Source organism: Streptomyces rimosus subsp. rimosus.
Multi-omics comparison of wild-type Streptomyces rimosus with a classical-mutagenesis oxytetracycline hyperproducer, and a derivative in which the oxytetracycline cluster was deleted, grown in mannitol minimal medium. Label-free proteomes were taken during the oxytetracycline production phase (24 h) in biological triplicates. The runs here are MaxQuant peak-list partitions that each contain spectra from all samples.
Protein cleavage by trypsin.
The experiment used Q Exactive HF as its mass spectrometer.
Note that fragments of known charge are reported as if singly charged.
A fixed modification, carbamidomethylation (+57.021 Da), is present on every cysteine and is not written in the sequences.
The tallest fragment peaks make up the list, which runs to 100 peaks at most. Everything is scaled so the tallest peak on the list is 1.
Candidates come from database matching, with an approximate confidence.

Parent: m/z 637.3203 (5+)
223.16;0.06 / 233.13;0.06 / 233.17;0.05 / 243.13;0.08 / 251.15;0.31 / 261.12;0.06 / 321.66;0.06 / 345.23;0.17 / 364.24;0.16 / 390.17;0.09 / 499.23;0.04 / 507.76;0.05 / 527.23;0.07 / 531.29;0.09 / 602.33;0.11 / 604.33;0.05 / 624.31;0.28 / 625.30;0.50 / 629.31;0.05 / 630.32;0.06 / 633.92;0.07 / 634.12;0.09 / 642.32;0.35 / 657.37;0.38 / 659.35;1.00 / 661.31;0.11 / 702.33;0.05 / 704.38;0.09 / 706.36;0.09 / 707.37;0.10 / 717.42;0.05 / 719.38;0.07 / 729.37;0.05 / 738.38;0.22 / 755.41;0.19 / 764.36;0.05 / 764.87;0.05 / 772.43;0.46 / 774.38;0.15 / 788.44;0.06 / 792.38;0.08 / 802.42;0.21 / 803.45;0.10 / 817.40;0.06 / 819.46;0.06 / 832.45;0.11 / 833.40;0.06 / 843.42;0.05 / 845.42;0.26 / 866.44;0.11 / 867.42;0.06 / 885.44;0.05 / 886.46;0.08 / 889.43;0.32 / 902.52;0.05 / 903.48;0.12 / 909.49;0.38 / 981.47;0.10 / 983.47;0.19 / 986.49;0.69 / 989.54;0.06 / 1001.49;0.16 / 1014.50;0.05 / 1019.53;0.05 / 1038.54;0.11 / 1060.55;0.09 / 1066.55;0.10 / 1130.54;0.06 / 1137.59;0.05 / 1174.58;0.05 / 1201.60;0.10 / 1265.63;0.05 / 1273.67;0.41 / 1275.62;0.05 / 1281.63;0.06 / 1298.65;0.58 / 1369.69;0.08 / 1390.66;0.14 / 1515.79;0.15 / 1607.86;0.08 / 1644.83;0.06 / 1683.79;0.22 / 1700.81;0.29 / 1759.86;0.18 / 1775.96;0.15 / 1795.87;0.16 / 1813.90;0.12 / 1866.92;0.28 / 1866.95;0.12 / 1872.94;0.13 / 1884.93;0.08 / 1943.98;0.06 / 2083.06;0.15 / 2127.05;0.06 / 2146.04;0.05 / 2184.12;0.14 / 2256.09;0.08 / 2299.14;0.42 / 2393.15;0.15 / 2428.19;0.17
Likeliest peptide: QLREDLEDTTDRLDLAPYEHLGAADVAR
Assignment confidence: 0.99
Modifications: none
Calculated mass: 3181.5640 Da
Explained intensity: 56%
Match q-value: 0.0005
Protein: SalK (SRIMR7_05920, A0ABY3YUM4)
Residues: 237-264
Peak identities:
659.35	y7
1298.65	y12
625.30	b5-NH3
772.43	y8
2299.14	y21
909.49	y9
642.32	b5
251.15	int HL
1700.81	b14
1866.92	b16-H2O
624.31	b5-H2O
738.38	b6-NH3
1683.79	b14-NH3
755.41	b6
345.23	y3
2428.19	y22
1795.87	b15-H2O
2083.06	y19
2393.15	b20-H2O
2184.12	y20
1813.90	b15
1038.54	y10
866.44	b7-H2O
602.33	y6
1201.60	y11
981.47	b8-H2O
531.29	y5
390.17	int PYE
634.12	precursor-NH3^5 iso1
243.13	int LE
1884.93	b16
1369.69	y13
2256.09	b19-H2O
527.23	int PYEH
633.92	precursor-NH3^5
867.42	b7-NH3
223.16	int HL-CO
1281.63	y12-NH3
2127.05	b18-H2O
261.12	int PY
233.13	int PY-CO
321.66	b5++